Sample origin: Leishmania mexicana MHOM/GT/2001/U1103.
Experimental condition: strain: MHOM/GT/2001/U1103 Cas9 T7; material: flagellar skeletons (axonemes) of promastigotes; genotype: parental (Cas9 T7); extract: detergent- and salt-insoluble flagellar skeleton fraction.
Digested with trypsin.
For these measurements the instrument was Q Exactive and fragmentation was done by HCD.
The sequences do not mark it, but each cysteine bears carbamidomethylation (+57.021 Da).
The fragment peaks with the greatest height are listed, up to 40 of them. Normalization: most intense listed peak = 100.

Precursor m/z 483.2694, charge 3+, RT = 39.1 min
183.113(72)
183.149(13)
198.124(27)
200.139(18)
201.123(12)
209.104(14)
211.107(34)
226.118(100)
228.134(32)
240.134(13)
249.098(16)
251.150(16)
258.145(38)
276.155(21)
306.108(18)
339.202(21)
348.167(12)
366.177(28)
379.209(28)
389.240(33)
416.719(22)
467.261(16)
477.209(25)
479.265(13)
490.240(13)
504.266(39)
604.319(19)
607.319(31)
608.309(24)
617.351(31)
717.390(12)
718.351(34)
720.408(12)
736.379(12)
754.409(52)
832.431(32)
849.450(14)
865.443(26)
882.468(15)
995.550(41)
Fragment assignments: 276.16 is y2 +EK, 389.24 is y3 +L, 504.27 is y4 +D, 617.35 is y5 +L, 754.41 is y6 +H, 882.47 is y7 +Q, 995.55 is y8 +L, 228.13 is b2 +IN, 258.15 is y2-H2O, 865.44 is y7-NH3, 211.11 is b2-NH3, 200.14 is a2, 339.20 is int. PQL, 366.18 is int. HLD, 379.21 is int. LQH, 467.26 is int. PQLQ, 479.27 is int. HLDL, 604.32 is int. PQLQH
Proposed peptides:
  INPQLQHLDLEK (0.99)
Chemical formula: C64H106N18O20 | Calculated monoisotopic mass: 1446.7831 Da | Error: +2.3 ppm | Explained intensity: 48% | Backbone bonds with an ion: 8 of 11 | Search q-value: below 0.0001 | Source protein: Paraflagellar rod component (LMXM_36_4230, E9ATK7) | Neutral mass: 1446.786 Da | Order not shown by the fragments: I1-N2, P3-Q4, E11-K12